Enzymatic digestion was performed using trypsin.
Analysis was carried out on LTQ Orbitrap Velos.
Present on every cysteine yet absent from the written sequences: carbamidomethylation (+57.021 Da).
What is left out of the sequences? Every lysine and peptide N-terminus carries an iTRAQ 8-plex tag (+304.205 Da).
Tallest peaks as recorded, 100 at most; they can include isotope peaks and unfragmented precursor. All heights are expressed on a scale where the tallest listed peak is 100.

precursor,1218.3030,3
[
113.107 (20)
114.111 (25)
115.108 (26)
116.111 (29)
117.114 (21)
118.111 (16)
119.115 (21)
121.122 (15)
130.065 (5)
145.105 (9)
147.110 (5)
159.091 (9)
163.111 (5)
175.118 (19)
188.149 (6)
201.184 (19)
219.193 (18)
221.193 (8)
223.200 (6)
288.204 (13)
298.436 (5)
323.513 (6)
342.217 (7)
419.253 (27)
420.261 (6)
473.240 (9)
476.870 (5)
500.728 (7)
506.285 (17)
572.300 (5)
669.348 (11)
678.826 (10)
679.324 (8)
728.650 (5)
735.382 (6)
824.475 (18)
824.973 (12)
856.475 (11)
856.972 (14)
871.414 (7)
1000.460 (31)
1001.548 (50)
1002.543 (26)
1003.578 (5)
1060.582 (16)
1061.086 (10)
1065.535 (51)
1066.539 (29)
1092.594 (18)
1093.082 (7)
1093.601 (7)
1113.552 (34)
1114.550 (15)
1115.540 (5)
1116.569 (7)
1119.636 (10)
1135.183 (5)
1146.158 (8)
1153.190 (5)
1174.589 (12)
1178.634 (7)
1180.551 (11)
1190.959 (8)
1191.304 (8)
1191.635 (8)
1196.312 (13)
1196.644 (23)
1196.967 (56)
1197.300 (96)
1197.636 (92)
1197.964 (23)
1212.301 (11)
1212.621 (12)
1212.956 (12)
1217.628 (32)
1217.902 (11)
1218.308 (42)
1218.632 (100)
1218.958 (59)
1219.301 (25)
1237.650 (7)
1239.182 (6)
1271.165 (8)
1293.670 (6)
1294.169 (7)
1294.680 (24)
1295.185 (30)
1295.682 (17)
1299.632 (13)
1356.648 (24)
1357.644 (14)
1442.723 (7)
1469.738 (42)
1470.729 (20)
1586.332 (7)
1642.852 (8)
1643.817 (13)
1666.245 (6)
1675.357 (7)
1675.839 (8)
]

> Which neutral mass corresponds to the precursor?
Computed: 3651.887 Da. Method: (m/z − 1.00728) × 3.

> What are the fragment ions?
175.118 (y1), 288.204 (y2), 1065.535 (y9), 1180.551 (y10), 856.475 (y12++), 1092.594 (y16++), 419.253 (b1), 506.285 (b2), 669.348 (b3), 871.414 (b4), 1000.460 (b5), 1113.552 (b6), 1299.632 (b7), 1356.648 (b8), 1469.738 (b9), 1294.680 (b16++), 1116.569 (y10-CH4SO), 1060.582 (y16-CH4SO++), 1196.967 (p-CH4SO+++), 1212.301 (p-H2O+++), 473.240 (int. PLFD), 159.091 (immonium W), 113.107 (tag reporter), 114.111 (tag reporter), 115.108 (tag reporter), 116.111 (tag reporter), 117.114 (tag reporter), 118.111 (tag reporter), 119.115 (tag reporter), 121.122 (tag reporter), 856.972 (y12++ isotope), 1061.086 (y16-CH4SO++ isotope), 1066.539 (y9 isotope), 1114.550 (b6 isotope), 1197.300 (p-CH4SO+++ isotope), 1197.636 (p-CH4SO+++ 2nd isotope), 1197.964 (p-CH4SO+++ 3rd isotope), 1295.185 (b16++ isotope), 1295.682 (b16++ 2nd isotope), 1357.644 (b8 isotope), 1470.729 (b9 isotope)

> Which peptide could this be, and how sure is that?
NSYW(+15.99)ELWGLPLFDVKDPASVM(+15.99)FELR [0.85]